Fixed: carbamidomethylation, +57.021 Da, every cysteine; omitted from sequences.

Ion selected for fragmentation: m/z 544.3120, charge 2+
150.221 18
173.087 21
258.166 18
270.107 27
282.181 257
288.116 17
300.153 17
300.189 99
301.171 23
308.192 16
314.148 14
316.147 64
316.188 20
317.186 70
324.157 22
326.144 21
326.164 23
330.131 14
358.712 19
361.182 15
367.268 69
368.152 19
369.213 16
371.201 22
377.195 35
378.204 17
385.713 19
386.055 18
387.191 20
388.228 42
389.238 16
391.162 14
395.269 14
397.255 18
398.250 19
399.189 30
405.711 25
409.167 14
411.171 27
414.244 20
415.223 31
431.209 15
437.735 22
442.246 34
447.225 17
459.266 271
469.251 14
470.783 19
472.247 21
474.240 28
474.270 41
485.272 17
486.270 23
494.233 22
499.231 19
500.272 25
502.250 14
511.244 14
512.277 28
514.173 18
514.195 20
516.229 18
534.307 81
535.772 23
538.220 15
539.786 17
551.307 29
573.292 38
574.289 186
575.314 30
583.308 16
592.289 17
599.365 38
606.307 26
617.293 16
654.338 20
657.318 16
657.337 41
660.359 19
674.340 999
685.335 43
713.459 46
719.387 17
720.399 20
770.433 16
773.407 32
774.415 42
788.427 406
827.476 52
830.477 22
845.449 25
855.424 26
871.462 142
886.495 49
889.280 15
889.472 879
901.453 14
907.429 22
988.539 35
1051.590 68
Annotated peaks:
- int TDA-H2O, 270.107
- b3-H2O, 282.181
- int TDA, 288.116
- b3, 300.189
- int TLT, 316.188
- y4-NH3, 371.201
- y8-H2O++, 385.713
- y4, 388.228
- b4-H2O, 395.269
- int TLTD, 431.209
- y5-NH3, 442.246
- y5, 459.266
- y6, 574.289
- y7-H2O, 657.337
- y8, 788.427
- y9-H2O, 871.462
- y9, 889.472
- y10, 988.539
Peptide candidates:
- VVTLTDAAAAR	99%
Elemental formula: C46H82N14O16
Error: +5.6 ppm
Intensity explained: 45%
Residues whose order the peaks leave open: L4-T5, A8-R11
Likely co-fragmented peptide: SDLVEAEVAR [z=2] - b3 316.147, y6 674.340, y7 773.407, y8 886.495

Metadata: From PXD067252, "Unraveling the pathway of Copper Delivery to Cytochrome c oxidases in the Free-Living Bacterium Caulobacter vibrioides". Source organism: Caulobacter vibrioides NA1000. Experimental condition: strain: NA1000; material: whole cells. Peptides were produced with trypsin as the protease. Data acquired on timsTOF Pro.